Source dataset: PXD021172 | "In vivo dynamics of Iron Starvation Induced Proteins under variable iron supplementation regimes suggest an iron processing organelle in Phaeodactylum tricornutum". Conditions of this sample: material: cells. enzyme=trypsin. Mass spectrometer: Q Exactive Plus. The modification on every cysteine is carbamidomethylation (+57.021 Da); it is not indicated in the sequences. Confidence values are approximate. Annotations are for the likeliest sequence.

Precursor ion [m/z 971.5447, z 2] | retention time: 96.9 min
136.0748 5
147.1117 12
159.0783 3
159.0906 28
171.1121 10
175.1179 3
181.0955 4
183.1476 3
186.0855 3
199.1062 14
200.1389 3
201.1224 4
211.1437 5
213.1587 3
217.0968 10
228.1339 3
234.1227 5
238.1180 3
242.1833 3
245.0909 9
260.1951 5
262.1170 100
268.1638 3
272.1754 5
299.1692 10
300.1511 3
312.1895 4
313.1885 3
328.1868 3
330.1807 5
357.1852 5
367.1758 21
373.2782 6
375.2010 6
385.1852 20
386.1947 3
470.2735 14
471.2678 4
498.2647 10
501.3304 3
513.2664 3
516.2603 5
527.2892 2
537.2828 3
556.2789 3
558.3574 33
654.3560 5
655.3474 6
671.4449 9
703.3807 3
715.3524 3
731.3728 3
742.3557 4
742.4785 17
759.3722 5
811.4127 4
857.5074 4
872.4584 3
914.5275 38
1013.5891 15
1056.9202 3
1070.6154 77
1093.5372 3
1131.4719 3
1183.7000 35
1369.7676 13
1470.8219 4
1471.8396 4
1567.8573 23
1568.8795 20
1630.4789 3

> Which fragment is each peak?
* 147.1117 = y1+
* 260.1951 = y2+
* 373.2782 = y3+
* 501.3304 = y4+
* 558.3574 = y5+
* 671.4449 = y6+
* 742.4785 = y7+
* 857.5074 = y8+
* 914.5275 = y9+
* 1013.5891 = y10+
* 1070.6154 = y11+
* 1183.7000 = y12+
* 1369.7676 = y13+
* 1470.8219 = y14+
* 1567.8573 = y15+
* 262.1170 = b2+
* 375.2010 = b3+
* 759.3722 = b6+
* 872.4584 = b7+
* 242.1833 = y2-H2O+
* 527.2892 = y11-NH3++
* 245.0909 = b2-NH3+
* 357.1852 = b3-H2O+
* 556.2789 = b5-NH3+
* 742.3557 = b6-NH3+
* 234.1227 = a2+
* 171.1121 = LG internal
* 181.0955 = PT-H2O internal
* 183.1476 = LP-CO internal
* 186.0855 = GQ internal
* 199.1062 = PT internal
* 200.1389 = NL-CO internal
* 211.1437 = LP internal
* 228.1339 = NL internal
* 299.1692 = IGQ internal
* 300.1511 = DAI internal
* 312.1895 = LPT internal
* 367.1758 = PTW-H2O internal
* 385.1852 = PTW internal
* 498.2647 = LPTW internal
* 654.3560 = PTWLGV internal
* 159.0906 = imm. W

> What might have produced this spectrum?
1. FNLPTWLGVGDAIGQLLK [0.99]

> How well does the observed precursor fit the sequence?
Calculated m/z: 971.5435; error: +1.3 ppm.

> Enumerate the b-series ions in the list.
b2, b3, b6 and b7.